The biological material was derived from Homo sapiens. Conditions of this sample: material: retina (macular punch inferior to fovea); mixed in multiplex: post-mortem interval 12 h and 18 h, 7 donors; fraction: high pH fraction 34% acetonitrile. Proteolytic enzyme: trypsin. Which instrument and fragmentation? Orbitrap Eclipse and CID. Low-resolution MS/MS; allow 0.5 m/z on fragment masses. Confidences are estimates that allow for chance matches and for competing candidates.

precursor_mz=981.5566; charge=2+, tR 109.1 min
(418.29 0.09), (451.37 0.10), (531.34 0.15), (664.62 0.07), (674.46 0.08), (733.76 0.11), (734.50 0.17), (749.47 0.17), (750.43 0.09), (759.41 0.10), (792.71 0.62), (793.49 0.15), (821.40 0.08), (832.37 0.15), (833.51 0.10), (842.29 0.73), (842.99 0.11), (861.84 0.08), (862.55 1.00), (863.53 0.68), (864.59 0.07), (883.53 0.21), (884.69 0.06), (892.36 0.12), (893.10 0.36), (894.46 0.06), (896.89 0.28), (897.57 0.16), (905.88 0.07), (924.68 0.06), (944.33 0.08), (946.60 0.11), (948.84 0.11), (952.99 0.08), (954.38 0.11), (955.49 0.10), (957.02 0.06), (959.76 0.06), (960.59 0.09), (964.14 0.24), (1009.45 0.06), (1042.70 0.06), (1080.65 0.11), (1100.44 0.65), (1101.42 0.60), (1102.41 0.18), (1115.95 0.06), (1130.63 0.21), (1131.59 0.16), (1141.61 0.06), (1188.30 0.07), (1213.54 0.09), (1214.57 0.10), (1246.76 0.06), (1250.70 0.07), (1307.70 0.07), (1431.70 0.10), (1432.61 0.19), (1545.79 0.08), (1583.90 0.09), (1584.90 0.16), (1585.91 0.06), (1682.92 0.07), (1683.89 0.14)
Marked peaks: 832.37 = y8, 1100.44 = y11, 1213.54 = y12, 1431.70 = y14, 418.29 = b1, 531.34 = b2, 749.47 = b4, 862.55 = b5, 959.76 = b6, 1130.63 = b8, 1583.90 = b13, 1682.92 = b14, 750.43 = b4 isotope, 833.51 = y8 isotope, 863.53 = b5 isotope, 1131.59 = b8 isotope
First choice: (+304.21)-IIFALPGNPVSAVVTC(+57.02) [high]
Mods: a TMTpro tag on the N-terminus and carbamidomethylation on C16
Precursor error: +0.3 ppm
Backbone bonds with an ion: 8 of 15
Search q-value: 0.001
From protein: Gephyrin (GPHN, Q9NQX3)
Taxon: Homo sapiens
Specificity: one end was not made by the enzyme